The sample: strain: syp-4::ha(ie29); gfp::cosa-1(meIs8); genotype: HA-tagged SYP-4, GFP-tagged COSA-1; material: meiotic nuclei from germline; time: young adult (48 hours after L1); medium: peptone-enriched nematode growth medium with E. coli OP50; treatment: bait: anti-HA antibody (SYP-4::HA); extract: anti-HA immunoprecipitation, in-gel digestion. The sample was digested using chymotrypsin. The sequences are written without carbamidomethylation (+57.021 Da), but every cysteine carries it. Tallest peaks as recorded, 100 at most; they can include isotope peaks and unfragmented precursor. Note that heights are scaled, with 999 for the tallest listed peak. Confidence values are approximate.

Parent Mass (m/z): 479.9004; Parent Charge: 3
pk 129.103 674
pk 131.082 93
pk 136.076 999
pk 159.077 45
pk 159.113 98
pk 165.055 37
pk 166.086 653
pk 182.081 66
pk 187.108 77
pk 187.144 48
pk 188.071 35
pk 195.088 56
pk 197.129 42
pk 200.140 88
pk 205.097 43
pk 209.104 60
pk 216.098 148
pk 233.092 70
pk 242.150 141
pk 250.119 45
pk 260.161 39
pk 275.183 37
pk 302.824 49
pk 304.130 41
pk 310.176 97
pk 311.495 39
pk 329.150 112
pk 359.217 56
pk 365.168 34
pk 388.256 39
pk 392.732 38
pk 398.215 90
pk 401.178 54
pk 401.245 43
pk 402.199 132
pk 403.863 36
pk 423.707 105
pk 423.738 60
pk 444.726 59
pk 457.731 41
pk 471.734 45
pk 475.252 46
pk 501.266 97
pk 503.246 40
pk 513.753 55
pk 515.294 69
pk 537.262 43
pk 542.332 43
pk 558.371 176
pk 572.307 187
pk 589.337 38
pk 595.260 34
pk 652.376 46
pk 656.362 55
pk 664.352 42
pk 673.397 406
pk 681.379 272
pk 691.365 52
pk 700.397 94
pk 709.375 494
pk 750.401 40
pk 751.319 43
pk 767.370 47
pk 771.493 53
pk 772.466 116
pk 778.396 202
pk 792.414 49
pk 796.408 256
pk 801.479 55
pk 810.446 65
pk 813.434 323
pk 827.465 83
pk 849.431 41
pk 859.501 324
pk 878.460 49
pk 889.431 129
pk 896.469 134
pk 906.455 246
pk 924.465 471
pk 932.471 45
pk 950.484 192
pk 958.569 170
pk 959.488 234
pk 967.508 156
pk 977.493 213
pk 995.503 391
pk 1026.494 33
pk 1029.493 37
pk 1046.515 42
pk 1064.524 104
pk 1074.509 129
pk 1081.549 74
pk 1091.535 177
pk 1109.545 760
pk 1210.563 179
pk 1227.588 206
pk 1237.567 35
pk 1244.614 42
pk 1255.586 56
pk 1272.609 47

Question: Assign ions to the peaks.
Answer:
166.086  y1
329.150  y2
515.294  b4
709.375  b6
796.408  b7
924.465  b8
995.503  b9
1109.545  b10
1272.609  b11
691.365  b6-H2O
778.396  b7-H2O
906.455  b8-H2O
977.493  b9-H2O
1091.535  b10-H2O
1255.586  b11-NH3
681.379  a6
896.469  a8
967.508  a9
1081.549  a10
1244.614  a11
195.088  int. GH
216.098  int. SQ
401.178  int. SQAN
136.076  imm(Y)

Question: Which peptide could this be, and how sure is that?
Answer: RTKEGHSQANYF (99%)

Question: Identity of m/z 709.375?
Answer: You are looking at b6 at m/z 709.375, which corresponds to the first 6 residues (RTKEGH), charge 1+.

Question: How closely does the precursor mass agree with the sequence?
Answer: Theory gives m/z 479.9005; the error is then -0.2 ppm.

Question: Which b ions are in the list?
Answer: b4, b6, b7, b8, b9, b10 and b11.

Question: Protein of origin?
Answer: Inositol-3-phosphate synthase (inos-1, G5ED01), residues 94 to 105.